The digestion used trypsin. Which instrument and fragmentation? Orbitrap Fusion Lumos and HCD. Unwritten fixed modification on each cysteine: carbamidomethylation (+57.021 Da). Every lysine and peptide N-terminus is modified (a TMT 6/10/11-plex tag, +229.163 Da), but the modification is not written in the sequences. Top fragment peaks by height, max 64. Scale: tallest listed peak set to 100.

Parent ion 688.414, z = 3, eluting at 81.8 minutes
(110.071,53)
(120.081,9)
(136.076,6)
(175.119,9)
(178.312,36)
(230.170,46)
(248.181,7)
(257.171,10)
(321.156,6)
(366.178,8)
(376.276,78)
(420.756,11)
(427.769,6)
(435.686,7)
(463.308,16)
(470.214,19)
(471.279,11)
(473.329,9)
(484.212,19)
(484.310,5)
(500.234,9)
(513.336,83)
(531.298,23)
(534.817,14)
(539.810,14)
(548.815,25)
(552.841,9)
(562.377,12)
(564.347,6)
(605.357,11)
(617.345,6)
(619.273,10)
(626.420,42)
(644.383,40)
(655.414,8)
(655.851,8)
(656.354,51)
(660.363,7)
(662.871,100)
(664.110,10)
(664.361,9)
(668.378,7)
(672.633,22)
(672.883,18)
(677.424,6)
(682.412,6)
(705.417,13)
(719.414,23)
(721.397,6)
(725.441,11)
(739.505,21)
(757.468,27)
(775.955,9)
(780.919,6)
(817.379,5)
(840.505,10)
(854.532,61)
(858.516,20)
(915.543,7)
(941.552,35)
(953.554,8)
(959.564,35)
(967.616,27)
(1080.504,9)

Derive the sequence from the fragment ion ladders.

Precursor m/z = 688.414, charge = 3+, neutral mass = 2062.220 Da.

The y-ion series, read from the C-terminus, with a start of 19.018 (water plus a proton):
y1 376.276: +357.258 = K(+229.16)
y2 513.336: +137.060 = H
y3 626.420: +113.084 = L/I
y4 739.505: +113.085 = L/I
y5 854.532: +115.027 = D
y6 967.616: +113.084 = L/I
The gap from the last y ion to the whole peptide (MH+) is 1095.61, which corresponds to residues not identified by this step

The b ladder begins at 1.007 (a proton) and is read from the N-terminus:
b(n) 531.298: +530.291 = residues not identified by this step
b(n) 644.383: +113.085 = L/I
b(n) 757.468: +113.085 = L/I
b(n) 858.516: +101.048 = T
b(n) 959.564: +101.048 = T

Between the cleavages of b 959.564 and y 967.616, by the precursor mass: 137.05 = H

These steps get as far as [530.291 Da]LLTTHLDLLHK, leaving the gaps open. Any L could be I.

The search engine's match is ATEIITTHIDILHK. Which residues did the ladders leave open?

- [TMT6plex]-ATE: calculated 530.290, observed 530.291
The peptide's calculated mass is 2062.219 Da.

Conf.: high
Assigned peaks: b10^2 (662.871) | y2 (513.336) | y1 (376.276) | y5 (854.532) | imm. H (110.071) | intact tag (230.170) | y3 (626.420) | b4 (644.383) | b7-18 (941.552) | b7 (959.564) | b5 (757.468) | y6 (967.616) | b8^2 (548.815) | b11^2 (719.414) | b3 (531.298) | y4 (739.505) | b6 (858.516) | b8-18^2 (539.810) | b9^2 (605.357) | b6-18 (840.505) | y2^2 (257.171) | b12^2 (775.955) | y7^2 (552.841) | internal HID (366.178) | precursor-18^3 (682.412) | y5^2 (427.769) | y6^2 (484.310)